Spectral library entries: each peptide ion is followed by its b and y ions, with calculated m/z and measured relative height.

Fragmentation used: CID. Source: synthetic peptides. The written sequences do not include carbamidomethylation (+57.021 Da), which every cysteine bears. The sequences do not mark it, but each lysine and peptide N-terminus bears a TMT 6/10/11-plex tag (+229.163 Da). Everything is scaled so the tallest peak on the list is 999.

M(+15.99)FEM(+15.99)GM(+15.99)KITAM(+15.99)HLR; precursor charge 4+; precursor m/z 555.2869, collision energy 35
    372.695 ... 105 y6^2
    377.206 ... 53 b1
    425.262 ... 53 y3
    429.237 ... 105 y7^2
    454.591 ... 631 y9^3
    473.599 ... 105 y10^3
    522.610 ... 53 y11^3
    524.274 ... 999 b2
    572.297 ... 105 y4
    607.866 ... 210 y8^2
    643.334 ... 210 y5
    644.315 ... 105 b12^3
    653.317 ... 105 b3
    681.383 ... 421 y9^2
    709.894 ... 315 y10^2
    744.382 ... 368 y6
    783.412 ... 105 y11^2
    857.466 ... 105 y7

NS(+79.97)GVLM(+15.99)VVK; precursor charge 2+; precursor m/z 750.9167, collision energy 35
    344.213 ... 160 b1
    376.276 ... 669 y1
    475.344 ... 340 y2
    511.211 ... 270 b2
    568.233 ... 20 b3
    574.413 ... 290 y3
    579.314 ... 10 y8^2
    667.301 ... 649 b4
    721.448 ... 330 y4
    780.385 ... 370 b5
    834.532 ... 529 y5
    927.421 ... 330 b6
    933.600 ... 50 y6
    990.622 ... 999 y7
    1026.489 ... 160 b7
    1125.558 ... 370 b8
    1157.620 ... 50 y8

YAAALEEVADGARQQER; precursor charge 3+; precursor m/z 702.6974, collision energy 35
    304.162 ... 20 y2
    393.234 ... 40 b1
    394.212 ... 20 y6^2
    422.723 ... 999 y7^2
    432.220 ... 20 y3
    464.271 ... 30 b2
    480.236 ... 20 y8^2
    515.755 ... 10 y9^2
    535.308 ... 40 b3
    560.279 ... 40 y4
    565.289 ... 130 y10^2
    606.345 ... 100 b4
    629.810 ... 130 y11^2
    694.332 ... 20 y12^2
    719.429 ... 80 b5
    750.874 ... 40 y13^2
    773.907 ... 40 b13^2
    786.392 ... 30 y14^2
    787.417 ... 10 y6
    821.911 ... 50 y15^2
    837.936 ... 30 b14^2
    844.438 ... 40 y7
    848.472 ... 100 b6
    857.429 ... 130 y16^2
    901.965 ... 30 b15^2
    966.487 ... 250 b16^2
    977.514 ... 170 b7
    1076.583 ... 40 b8
    1147.620 ... 20 b9
    1262.647 ... 240 b10

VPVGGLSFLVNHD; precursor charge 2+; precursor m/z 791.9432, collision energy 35
    271.104 ... 180 y2
    329.239 ... 619 b1
    372.687 ... 20 y6^2
    385.147 ... 250 y3
    426.291 ... 30 b2
    472.745 ... 40 y8^2
    484.215 ... 240 y4
    501.256 ... 10 y9^2
    525.360 ... 90 b3
    529.767 ... 10 y10^2
    579.301 ... 20 y11^2
    582.381 ... 70 b4
    597.299 ... 150 y5
    627.828 ... 190 y12^2
    639.403 ... 90 b5
    725.424 ... 999 b12^2
    744.367 ... 140 y6
    752.487 ... 200 b6
    831.400 ... 80 y7
    839.519 ... 150 b7
    944.484 ... 20 y8
    986.587 ... 280 b8
    1001.505 ... 40 y9
    1058.526 ... 90 y10
    1099.671 ... 400 b9
    1157.595 ... 20 y11
    1198.740 ... 709 b10
    1254.648 ... 899 y12
    1312.783 ... 460 b11

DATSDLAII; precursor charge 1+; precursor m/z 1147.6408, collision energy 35
    345.197 ... 20 b1
    416.234 ... 20 b2
    517.282 ... 30 b3
    604.314 ... 30 b4
    719.341 ... 539 b5
    832.425 ... 330 b6
    903.462 ... 969 b7
    1016.546 ... 999 b8

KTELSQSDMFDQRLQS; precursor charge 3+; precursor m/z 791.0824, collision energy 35
    344.742 ... 10 b2^2
    409.263 ... 120 b3^2
    465.805 ... 50 b4^2
    503.294 ... 30 y4
    509.321 ... 70 b5^2
    573.350 ... 80 b6^2
    587.428 ... 30 b1
    613.777 ... 170 y10^2
    616.866 ... 50 b7^2
    631.352 ... 460 y5
    674.380 ... 559 b8^2
    677.806 ... 10 y11^2
    688.476 ... 40 b2
    721.322 ... 20 y12^2
    739.900 ... 180 b9^2
    746.379 ... 120 y6
    777.865 ... 20 y13^2
    813.434 ... 80 b10^2
    817.518 ... 30 b3
    870.948 ... 999 b11^2
    893.448 ... 70 y7
    930.602 ... 40 b4
    934.977 ... 50 b12^2
    1013.027 ... 20 b13^2
    1017.634 ... 30 b5
    1024.488 ... 150 y8
    1069.569 ... 40 b14^2
    1139.515 ... 40 y9
    1145.693 ... 20 b6
    1226.547 ... 50 y10
    1347.752 ... 10 b8
    1441.638 ... 20 y12
    1554.722 ... 10 y13

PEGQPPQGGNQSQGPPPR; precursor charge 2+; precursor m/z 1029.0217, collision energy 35
    456.266 ... 170 b2
    466.277 ... 50 y4
    513.287 ... 100 b3
    523.299 ... 50 y5
    641.346 ... 579 b4
    651.357 ... 40 y6
    660.326 ... 10 y13^2
    708.853 ... 150 y14^2
    738.389 ... 80 y7
    772.882 ... 20 y15^2
    801.393 ... 30 y16^2
    835.451 ... 20 b6
    865.914 ... 60 y17^2
    866.448 ... 80 y8
    963.510 ... 110 b7
    980.491 ... 190 y9
    1037.512 ... 30 y10
    1077.553 ... 40 b9
    1094.534 ... 120 y11
    1191.596 ... 50 b10
    1222.592 ... 30 y12
    1319.645 ... 180 y13
    1406.686 ... 20 b12
    1416.698 ... 999 y14
    1534.745 ... 50 b13
    1544.756 ... 50 y15
    1591.766 ... 60 b14
    1601.778 ... 140 y16
    1688.819 ... 10 b15
    1730.820 ... 10 y17
    1882.925 ... 30 b17

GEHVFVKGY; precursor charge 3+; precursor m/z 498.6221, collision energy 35
    239.103 ... 39 y2
    277.150 ... 588 b3^2
    326.684 ... 980 b4^2
    400.219 ... 725 b5^2
    416.234 ... 157 b2
    421.752 ... 235 y5^2
    449.753 ... 372 b6^2
    471.287 ... 118 y6^2
    553.293 ... 999 b3
    596.361 ... 706 y3
    604.337 ... 176 y8^2
    628.382 ... 39 b7^2
    652.362 ... 294 b4
    695.429 ... 510 y4
    842.497 ... 588 y5
    941.566 ... 20 y6

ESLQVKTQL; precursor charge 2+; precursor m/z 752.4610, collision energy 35
    359.213 ... 160 b1
    446.245 ... 140 b2
    529.842 ... 10 y7^2
    559.329 ... 150 b3
    572.361 ... 589 b6^2
    622.884 ... 260 b7^2
    687.387 ... 999 b4
    718.466 ... 280 y4
    786.456 ... 220 b5
    817.534 ... 200 y5
    945.593 ... 200 y6
    1058.677 ... 100 y7
    1143.714 ... 50 b6
    1145.709 ... 260 y8
    1244.761 ... 20 b7

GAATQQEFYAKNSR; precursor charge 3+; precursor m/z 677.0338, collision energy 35
    262.151 ... 40 y2
    287.192 ... 130 b1
    358.229 ... 310 b2
    367.230 ... 40 y4^2
    376.194 ... 200 y3
    402.748 ... 90 y5^2
    429.266 ... 519 b3
    484.280 ... 140 y6^2
    530.314 ... 400 b4
    557.814 ... 959 y7^2
    622.335 ... 170 y8^2
    658.372 ... 519 b5
    686.365 ... 70 y9^2
    733.452 ... 160 y4
    750.394 ... 120 y10^2
    786.431 ... 310 b6
    800.918 ... 170 y11^2
    804.489 ... 330 y5
    827.454 ... 300 b11^2
    836.436 ... 490 y12^2
    871.955 ... 190 y13^2
    884.475 ... 210 b12^2
    915.473 ... 999 b7
    927.991 ... 929 b13^2
    967.552 ... 320 y6
    1062.542 ... 200 b8
    1114.621 ... 210 y7
    1225.605 ... 100 b9
    1243.663 ... 120 y8
    1296.642 ... 50 b10
    1371.722 ... 60 y9
    1499.780 ... 30 y10
    1600.828 ... 10 y11